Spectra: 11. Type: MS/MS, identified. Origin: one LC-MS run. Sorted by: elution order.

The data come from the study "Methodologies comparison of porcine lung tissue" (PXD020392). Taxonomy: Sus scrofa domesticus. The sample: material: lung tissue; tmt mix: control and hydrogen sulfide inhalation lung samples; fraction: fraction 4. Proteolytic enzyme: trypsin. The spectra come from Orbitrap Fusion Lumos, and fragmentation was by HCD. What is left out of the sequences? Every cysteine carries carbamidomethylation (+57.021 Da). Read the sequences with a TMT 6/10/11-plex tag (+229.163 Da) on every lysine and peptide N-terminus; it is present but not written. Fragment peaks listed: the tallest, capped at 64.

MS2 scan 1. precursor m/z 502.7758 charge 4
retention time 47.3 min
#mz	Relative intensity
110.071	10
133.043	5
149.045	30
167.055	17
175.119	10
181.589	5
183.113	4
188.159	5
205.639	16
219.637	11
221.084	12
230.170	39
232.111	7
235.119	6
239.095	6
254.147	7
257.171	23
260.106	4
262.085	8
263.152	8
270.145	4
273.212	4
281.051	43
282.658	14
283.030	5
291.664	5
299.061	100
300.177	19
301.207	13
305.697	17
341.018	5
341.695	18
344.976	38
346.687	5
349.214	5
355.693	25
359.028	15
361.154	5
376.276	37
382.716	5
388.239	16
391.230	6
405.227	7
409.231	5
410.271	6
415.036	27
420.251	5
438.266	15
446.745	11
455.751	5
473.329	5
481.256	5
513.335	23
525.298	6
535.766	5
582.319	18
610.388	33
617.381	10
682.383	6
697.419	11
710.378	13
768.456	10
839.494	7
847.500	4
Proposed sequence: AHSGQVTCVAASPHK (99%)
Bond coverage: 14 of 14
Assigned peaks: y1 +K = 376.28, y2 +H = 513.34, y2 2+ = 257.17, y3 +P = 610.39, y3 2+ = 305.70, y4 +S = 697.42, y4 2+ = 349.21, y5 +A = 768.46, y6 +A = 839.49, y6 2+ = 420.25, b1 +A = 301.21, b2 +H = 438.27, b2 2+ = 219.64, b3 +S = 525.30, b3 2+ = 263.15, b4 +G = 582.32, b4 2+ = 291.66, b5 +Q = 710.38, b5 2+ = 355.69, b6 2+ +V = 405.23, b7 2+ +T = 455.75, b8 2+ +C = 535.77, b3-H2O 2+ = 254.15, b4-H2O 2+ = 282.66, b5-H2O 2+ = 346.69, b7-H2O 2+ = 446.75, a1 = 273.21, a2 = 410.27, a5 = 682.38, internal-CV-CO = 232.11, internal-PH = 235.12, internal-CV = 260.11, internal-TC = 262.09, internal-VTC = 361.15, immonium H = 110.07, immonium C(cam) = 133.04, whole tag = 230.17

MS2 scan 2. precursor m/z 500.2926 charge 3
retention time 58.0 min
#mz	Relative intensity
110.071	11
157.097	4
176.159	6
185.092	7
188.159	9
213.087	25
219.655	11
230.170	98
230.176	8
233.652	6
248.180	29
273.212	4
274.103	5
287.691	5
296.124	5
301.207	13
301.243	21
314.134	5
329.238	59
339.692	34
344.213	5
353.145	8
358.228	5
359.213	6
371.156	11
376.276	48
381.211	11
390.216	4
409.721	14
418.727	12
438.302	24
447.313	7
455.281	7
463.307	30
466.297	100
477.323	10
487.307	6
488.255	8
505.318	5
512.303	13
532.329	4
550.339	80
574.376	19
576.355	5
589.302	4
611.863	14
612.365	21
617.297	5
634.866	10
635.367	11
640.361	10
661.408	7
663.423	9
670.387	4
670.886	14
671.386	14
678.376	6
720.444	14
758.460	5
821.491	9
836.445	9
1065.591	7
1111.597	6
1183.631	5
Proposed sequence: APGGQTPSPTK (90%)
Bond coverage: 9 of 10
Assigned peaks: y1 +K = 376.28, y2 +T = 477.32, y3 +P = 574.38, y3 2+ = 287.69, y4 +S = 661.41, y5 +P = 758.46, b1 +A = 301.21, b3 +PG = 455.28, b4 +G = 512.30, b5 +Q = 640.36, a1 = 273.21, a5 = 612.37, whole tag = 230.17

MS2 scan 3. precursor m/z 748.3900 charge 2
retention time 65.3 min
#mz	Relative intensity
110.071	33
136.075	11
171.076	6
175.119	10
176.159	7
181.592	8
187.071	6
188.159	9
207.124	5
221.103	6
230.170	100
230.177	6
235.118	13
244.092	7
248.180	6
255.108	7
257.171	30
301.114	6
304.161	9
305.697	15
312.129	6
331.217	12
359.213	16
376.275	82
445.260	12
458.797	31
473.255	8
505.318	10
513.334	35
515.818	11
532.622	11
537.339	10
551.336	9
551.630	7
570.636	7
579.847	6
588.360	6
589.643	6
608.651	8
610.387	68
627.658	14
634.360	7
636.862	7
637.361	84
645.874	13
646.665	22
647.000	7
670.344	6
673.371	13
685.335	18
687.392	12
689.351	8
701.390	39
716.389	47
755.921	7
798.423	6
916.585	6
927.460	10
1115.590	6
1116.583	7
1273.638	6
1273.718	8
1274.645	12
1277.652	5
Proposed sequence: ENM[Oxidation]ELEEK (90%)
Bond coverage: 5 of 7
Protein's organism: Sus scrofa
Assigned peaks: y1 +K = 376.28, y2 +E = 505.32, y3 +E = 634.36, b1 +E = 359.21, b2 +N = 473.26, b4-CH4SO = 685.34, b5-CH4SO = 798.42, b6-CH4SO = 927.46, a1 = 331.22, a2 = 445.26, p-CH4SO 2+ = 716.39, whole tag = 230.17

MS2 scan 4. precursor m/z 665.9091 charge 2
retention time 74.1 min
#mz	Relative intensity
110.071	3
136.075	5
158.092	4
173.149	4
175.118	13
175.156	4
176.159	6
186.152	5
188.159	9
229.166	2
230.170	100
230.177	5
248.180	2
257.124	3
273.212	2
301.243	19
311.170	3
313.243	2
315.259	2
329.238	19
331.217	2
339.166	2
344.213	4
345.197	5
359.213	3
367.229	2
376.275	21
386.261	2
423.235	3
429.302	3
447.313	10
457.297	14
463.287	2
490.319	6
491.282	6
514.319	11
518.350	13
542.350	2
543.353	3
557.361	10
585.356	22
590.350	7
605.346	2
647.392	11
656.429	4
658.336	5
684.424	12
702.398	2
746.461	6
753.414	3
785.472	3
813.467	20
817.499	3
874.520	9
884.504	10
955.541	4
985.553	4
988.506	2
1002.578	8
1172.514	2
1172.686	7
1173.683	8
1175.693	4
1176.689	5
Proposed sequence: VQGAVEAAK (99%)
Bond coverage: 8 of 8
Assigned peaks: y1 +K = 376.28, y2 +A = 447.31, y3 +A = 518.35, y4 +E = 647.39, y5 +V = 746.46, y6 +A = 817.50, y7 +G = 874.52, y8 +Q = 1002.58, b1 +V = 329.24, b2 +Q = 457.30, b3 +G = 514.32, b4 +A = 585.36, b5 +V = 684.42, b6 +E = 813.47, b7 +A = 884.50, b8 +A = 955.54, y8-NH3 = 985.55, a1 = 301.24, a2 = 429.30, a4 = 557.36, a5 = 656.43, a6 = 785.47, internal-QGA = 257.12, whole tag = 230.17

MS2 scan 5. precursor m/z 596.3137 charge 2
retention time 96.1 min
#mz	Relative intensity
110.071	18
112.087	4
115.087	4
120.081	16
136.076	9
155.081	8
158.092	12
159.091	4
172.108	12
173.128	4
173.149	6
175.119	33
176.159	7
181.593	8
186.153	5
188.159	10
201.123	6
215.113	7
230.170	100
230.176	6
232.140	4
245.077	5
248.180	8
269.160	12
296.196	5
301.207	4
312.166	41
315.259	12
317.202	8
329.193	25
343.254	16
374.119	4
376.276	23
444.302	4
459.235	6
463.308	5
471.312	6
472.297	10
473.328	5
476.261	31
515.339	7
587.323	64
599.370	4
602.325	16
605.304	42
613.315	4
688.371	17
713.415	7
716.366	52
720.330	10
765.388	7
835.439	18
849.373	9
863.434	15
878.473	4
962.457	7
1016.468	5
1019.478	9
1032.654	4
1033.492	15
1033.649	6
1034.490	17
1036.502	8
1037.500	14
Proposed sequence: LEDEFPGR (99%)
Bond coverage: 7 of 7
Assigned peaks: y1 +R = 175.12, y2 +G = 232.14, y3 +P = 329.19, y4 +F = 476.26, y5 +E = 605.30, y6 +D = 720.33, y7 +E = 849.37, b1 +L = 343.25, b2 +E = 472.30, b3 +D = 587.32, b4 +E = 716.37, b5 +F = 863.43, y1-NH3 = 158.09, y2-NH3 = 215.11, y3-NH3 = 312.17, y4-NH3 = 459.24, a1 = 315.26, a2 = 444.30, a4 = 688.37, a5 = 835.44, internal-PG = 155.08, internal-ED = 245.08, internal-EDE = 374.12, immonium R-NH3 = 112.09, immonium F = 120.08, whole tag = 230.17

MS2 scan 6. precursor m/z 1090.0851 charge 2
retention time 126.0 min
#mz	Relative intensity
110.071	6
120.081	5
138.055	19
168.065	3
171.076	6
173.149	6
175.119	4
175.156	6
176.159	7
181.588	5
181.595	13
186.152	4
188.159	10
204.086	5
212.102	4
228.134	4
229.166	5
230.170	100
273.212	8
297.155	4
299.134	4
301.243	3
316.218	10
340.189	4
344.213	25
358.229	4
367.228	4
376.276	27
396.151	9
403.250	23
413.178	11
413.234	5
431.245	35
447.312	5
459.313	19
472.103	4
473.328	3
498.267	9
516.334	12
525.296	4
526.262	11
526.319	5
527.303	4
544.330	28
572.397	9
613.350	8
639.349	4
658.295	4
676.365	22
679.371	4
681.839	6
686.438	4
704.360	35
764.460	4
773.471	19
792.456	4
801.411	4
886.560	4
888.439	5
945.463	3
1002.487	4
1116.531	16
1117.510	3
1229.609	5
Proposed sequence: NSLCPSGGNIISNLM[Oxidation]K (99%)
Bond coverage: 11 of 15
Protein's organism: Sus scrofa
Assigned peaks: y1 +K = 376.28, b1 +N = 344.21, b2 +S = 431.25, b3 +L = 544.33, b4 +C = 704.36, b5 +P = 801.41, b6 +S = 888.44, b7 +G = 945.46, b8 +G = 1002.49, b9 +N = 1116.53, b10 +I = 1229.61, y2-CH4SO = 459.31, y3-CH4SO = 572.40, y4-CH4SO = 686.44, y5-CH4SO = 773.47, y6-CH4SO = 886.56, b2-H2O = 413.23, b3-H2O = 526.32, b3-NH3 = 527.30, a1 = 316.22, a2 = 403.25, a3 = 516.33, a4 = 676.37, internal-PSGG = 299.13, internal-PSGGN = 413.18, internal-PSGGNI = 526.26, whole tag = 230.17

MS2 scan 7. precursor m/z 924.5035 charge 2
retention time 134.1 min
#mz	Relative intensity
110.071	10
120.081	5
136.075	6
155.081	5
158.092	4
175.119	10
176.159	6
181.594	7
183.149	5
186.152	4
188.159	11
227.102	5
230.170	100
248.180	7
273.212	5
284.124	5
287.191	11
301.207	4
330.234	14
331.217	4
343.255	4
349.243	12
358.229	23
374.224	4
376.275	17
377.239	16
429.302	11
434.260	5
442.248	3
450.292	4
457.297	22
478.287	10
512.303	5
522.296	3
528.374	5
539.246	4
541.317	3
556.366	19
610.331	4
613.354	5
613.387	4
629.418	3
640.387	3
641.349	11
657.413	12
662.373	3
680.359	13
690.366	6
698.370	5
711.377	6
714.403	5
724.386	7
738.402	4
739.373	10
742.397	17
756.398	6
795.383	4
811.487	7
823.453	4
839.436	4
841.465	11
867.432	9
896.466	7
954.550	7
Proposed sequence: FTYTVLVDGCSK (99%)
Bond coverage: 9 of 11
Protein's organism: Sus scrofa
Assigned peaks: y1 +K = 376.28, y4 +GCS = 680.36, y5 +D = 795.38, b1 +F = 377.24, b2 +T = 478.29, b3 +Y = 641.35, b4 +T = 742.40, b5 +V = 841.47, b6 +L = 954.55, b4-H2O = 724.39, b5-H2O = 823.45, a1 = 349.24, a2 = 450.29, a3 = 613.35, a4 = 714.40, immonium F = 120.08, immonium Y = 136.08, whole tag = 230.17

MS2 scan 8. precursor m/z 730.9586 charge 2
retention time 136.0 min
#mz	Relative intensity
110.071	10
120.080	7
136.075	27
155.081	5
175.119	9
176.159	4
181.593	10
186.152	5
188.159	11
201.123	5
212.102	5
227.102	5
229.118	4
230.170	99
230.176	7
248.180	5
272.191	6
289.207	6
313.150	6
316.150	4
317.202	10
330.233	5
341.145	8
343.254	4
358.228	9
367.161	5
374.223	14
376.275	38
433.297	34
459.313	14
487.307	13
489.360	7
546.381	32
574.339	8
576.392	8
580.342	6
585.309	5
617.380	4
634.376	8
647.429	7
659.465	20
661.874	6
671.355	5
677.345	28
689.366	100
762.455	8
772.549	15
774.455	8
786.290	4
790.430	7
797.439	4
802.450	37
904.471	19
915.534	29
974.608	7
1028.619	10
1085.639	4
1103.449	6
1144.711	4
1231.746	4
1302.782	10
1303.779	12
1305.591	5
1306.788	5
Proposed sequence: SGLSDIILGK (99%)
Bond coverage: 9 of 9
Assigned peaks: y1 +K = 376.28, y2 +G = 433.30, y3 +L = 546.38, y4 +I = 659.47, y5 +I = 772.55, y7 +SD = 974.61, y9 +GL = 1144.71, b1 +S = 317.20, b2 +G = 374.22, b3 +L = 487.31, b4 +S = 574.34, b5 +D = 689.37, b6 +I = 802.45, b7 +I = 915.53, b8 +L = 1028.62, b9 +G = 1085.64, b5-H2O = 671.36, a1 = 289.21, a3 = 459.31, a6 = 774.46, internal-LS = 201.12, internal-DI = 229.12, internal-LSD = 316.15, whole tag = 230.17
Likely also present: QGFDLNAPGGEIDASLK (3+), giving y2 = 489.36, y3 = 576.39, y4 = 647.43, b4 = 677.35, y5 = 762.46, b5 = 790.43, b6 = 904.47

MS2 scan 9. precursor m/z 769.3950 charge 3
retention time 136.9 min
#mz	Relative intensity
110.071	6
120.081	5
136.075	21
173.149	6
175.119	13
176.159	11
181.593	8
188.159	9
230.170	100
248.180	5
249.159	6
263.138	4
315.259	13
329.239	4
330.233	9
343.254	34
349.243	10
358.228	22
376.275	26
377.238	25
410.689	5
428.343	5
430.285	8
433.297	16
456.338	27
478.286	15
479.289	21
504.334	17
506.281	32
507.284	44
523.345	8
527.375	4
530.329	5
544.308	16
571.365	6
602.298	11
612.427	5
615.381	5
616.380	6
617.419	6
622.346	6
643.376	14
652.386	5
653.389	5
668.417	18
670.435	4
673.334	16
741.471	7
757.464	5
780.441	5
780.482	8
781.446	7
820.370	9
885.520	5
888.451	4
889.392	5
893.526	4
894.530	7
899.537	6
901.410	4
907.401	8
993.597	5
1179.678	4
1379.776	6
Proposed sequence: GEADAM[Oxidation]SLDGGYIYIAGK with an M+1 precursor (90%)
Bond coverage: 9 of 17
Assigned peaks: y1 +K = 376.28, y2 +G = 433.30, y3 +A = 504.33, y4 +I = 617.42, y5 +Y = 780.48, b4 = 602.30, b5 +A = 673.33, b6 +M[Oxidation] = 820.37, b7 +S = 907.40, b7-H2O = 889.39, immonium Y = 136.08, whole tag = 230.17
Likely also present: QWVIQEFK (2+), giving y2 = 523.35, b2 = 544.31, b3 = 643.38, y3 = 652.39, y4 = 780.44, y5 = 893.53

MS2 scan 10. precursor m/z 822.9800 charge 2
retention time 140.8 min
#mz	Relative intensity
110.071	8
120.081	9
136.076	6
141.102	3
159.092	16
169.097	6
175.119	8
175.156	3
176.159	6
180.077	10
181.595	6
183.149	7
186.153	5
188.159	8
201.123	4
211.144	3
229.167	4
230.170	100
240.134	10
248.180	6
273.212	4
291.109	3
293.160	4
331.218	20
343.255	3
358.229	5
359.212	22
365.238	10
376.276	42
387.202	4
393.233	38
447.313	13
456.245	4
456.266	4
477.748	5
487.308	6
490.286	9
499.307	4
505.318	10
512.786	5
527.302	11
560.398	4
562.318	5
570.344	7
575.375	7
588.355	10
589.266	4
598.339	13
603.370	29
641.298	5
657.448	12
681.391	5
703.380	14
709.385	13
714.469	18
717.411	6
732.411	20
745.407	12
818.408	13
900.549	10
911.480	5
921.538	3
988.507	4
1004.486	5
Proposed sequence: EPAAFWGPLAK (99%)
Bond coverage: 10 of 10
Assigned peaks: y1 +K = 376.28, y2 +A = 447.31, y3 +L = 560.40, y4 +P = 657.45, y5 +G = 714.47, y6 +W = 900.55, b1 +E = 359.21, b2 +P = 456.27, b3 +A = 527.30, b4 +A = 598.34, b5 +F = 745.41, b7 +WG = 988.51, a1 = 331.22, a3 = 499.31, a4 = 570.34, a5 = 717.41, internal-PAA = 240.13, internal-PAAF = 387.20, immonium F = 120.08, immonium W = 159.09, whole tag = 230.17

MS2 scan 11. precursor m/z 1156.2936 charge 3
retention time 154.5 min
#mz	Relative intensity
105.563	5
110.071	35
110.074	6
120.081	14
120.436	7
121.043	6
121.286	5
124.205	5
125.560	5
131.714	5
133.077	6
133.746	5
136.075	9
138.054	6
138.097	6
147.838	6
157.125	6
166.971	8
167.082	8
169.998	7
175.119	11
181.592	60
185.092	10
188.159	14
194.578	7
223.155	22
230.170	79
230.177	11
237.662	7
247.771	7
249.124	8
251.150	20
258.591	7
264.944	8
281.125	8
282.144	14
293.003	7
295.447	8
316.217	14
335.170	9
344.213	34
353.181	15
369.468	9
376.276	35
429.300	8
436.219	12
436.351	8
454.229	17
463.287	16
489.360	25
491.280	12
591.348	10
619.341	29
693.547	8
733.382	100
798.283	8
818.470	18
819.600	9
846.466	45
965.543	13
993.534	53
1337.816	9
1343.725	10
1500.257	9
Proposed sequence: NFQNIFPPSATLHLSNIPPSISEEDLK (90%)
Bond coverage: 9 of 26
Protein's organism: Sus scrofa
Assigned peaks: y1 +K = 376.28, y2 +L = 489.36, y10 = 1343.73, b1 +N = 344.21, b2 +F = 491.28, b3 +Q = 619.34, b4 +N = 733.38, b5 +I = 846.47, b6 +F = 993.53, a1 = 316.22, a2 = 463.29, a3 = 591.35, a5 = 818.47, a6 = 965.54, internal-PS-H2O = 167.08, internal-PS = 185.09, internal-LH-CO = 223.16, internal-LH = 251.15, internal-PPS = 282.14, internal-PPSA = 353.18, internal-PPSAT = 454.23, immonium H = 110.07, immonium F = 120.08, whole tag = 230.17